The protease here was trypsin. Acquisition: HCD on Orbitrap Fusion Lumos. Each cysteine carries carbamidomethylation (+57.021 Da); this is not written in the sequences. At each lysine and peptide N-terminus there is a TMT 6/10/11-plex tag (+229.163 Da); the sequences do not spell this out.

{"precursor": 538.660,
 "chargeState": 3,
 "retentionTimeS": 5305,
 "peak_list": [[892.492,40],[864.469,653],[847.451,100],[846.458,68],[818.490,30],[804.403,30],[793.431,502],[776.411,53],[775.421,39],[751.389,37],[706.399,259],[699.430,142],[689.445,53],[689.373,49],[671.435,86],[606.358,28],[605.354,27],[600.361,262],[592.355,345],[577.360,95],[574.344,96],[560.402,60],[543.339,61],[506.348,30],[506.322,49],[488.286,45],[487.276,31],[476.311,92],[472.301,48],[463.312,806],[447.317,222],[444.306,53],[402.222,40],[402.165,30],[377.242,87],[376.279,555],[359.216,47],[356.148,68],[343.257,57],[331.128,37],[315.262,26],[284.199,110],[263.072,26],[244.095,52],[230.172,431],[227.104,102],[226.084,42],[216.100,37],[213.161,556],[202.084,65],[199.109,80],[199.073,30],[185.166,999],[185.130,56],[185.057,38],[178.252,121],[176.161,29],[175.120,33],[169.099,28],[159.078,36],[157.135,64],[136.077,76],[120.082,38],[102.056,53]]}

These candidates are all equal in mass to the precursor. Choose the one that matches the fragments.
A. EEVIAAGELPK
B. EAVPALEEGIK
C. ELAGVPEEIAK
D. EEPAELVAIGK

Chosen: C (ELAGVPEEIAK).

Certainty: 99%
Peak identities: immonium E (102.056); whole tag (230.172); b1 (359.216); y1 (376.279); a2 (444.306); y2 (447.317); b2 (472.301); b3 (543.339); y3 (560.402); b4 (600.361); y4-H2O (671.435); y4 (689.445); b5 (699.430); y5 (818.490)